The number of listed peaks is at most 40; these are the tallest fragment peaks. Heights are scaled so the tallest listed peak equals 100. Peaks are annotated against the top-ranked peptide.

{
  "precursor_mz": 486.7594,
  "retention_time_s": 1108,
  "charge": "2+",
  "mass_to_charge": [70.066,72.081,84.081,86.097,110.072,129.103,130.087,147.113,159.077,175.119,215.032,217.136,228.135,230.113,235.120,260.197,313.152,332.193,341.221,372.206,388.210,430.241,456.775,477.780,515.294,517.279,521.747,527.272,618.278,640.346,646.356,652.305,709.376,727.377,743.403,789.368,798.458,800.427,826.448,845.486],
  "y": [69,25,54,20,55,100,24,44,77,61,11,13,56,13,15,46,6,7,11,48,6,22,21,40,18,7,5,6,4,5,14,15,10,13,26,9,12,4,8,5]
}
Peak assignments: {"147.113": "y1 +K", "332.193": "y3 +QG", "646.356": "y6 +SQV", "743.403": "y7 +P", "372.206": "y7²⁺", "159.077": "b2 +SA", "230.113": "b3 +A", "129.103": "y1-H2O", "130.087": "y1-NH3", "313.152": "int PSQ", "70.066": "imm P", "72.081": "imm V", "84.081": "imm K-NH3"}
Proposed peptide: SAAPSQVQGK
Probability correct: 0.99
Modifications: none
Monoisotopic mass: 971.5036 Da
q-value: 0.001
From protein: DNA repair and recombination protein RAD54B (Rad54b, Q6PFE3)
Organism: Mus musculus
Order not shown by the fragments: S1-A2, S5-V7, Q8-G9

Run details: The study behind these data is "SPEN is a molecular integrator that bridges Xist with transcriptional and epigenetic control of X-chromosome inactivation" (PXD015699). Derived from Mus musculus. Recorded for this sample: material: nuclear extract; extract: GFP-trap immunoprecipitate. The proteins underwent trypsin digestion. Fragmentation was carried out by HCD, with Q Exactive HF-X as the instrument.